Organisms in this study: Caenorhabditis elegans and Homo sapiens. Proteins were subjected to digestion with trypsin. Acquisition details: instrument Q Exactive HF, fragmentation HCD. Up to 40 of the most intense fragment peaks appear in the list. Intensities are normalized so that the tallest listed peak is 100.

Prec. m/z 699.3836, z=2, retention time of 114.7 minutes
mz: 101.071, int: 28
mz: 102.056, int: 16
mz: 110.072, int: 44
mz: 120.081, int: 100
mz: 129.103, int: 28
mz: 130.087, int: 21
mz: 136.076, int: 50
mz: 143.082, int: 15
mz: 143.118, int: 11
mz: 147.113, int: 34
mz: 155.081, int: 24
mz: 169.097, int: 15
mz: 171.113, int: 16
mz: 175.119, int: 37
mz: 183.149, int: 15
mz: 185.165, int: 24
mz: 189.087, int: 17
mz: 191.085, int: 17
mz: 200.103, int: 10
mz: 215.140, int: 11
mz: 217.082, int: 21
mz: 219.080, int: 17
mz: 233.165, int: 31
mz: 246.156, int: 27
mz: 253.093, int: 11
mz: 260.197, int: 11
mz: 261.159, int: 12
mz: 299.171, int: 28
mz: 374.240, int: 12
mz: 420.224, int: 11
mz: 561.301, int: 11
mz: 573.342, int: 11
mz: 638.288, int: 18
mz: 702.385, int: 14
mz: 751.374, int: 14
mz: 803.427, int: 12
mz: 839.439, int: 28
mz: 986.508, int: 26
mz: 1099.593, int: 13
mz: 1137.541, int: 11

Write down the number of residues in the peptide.
Length: 12 residues.

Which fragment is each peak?
175.12 y1
573.34 y5
702.39 y6
839.44 y7
420.22 y7++
986.51 y8
1099.59 y9
171.11 b2
299.17 b3
143.12 a2
101.07 Imm-Q
102.06 Imm-E
110.07 Imm-H
120.08 Imm-F

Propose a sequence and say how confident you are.
VAQLFHELGIDR
Certainty: 99%

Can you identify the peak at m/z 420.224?
For m/z 420.224, the assignment is y7++: the last 7 residues (HELGIDR), charge 2+.

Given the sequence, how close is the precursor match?
The calculated m/z comes out at 699.3804, for an error of +4.5 ppm.